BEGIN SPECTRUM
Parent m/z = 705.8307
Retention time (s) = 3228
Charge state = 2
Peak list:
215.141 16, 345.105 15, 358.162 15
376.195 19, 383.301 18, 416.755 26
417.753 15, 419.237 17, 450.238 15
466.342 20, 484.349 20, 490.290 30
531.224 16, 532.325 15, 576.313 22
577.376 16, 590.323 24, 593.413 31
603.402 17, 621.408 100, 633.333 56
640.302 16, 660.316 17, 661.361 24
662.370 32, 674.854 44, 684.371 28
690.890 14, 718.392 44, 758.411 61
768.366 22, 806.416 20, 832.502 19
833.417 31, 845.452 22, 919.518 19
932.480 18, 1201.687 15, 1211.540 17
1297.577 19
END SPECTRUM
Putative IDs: {"ISDDFDGELFPR": 0.90}
Molecular formula: C63H91N15O22 | Error: +0.4 ppm | Matched intensity: 15% | Backbone bonds with an ion: 6 of 11 | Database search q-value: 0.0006 | Order not fixed by the main ion series: S2-F5, F10-R12
Fragment ions: 419.237 = y3; 532.325 = y4; 661.361 = y5; 718.392 = y6; 833.417 = y7; 1297.577 = y11

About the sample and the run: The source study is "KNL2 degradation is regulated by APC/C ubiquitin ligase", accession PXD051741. Taxonomy: Arabidopsis thaliana. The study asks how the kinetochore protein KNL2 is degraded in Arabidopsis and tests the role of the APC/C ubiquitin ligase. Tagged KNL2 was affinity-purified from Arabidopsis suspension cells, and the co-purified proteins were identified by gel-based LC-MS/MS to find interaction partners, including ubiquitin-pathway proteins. Conditions of this sample: extract: IgG bead affinity purification, in-gel tryptic digest. The proteins underwent trypsin digestion. Data acquired on maXis.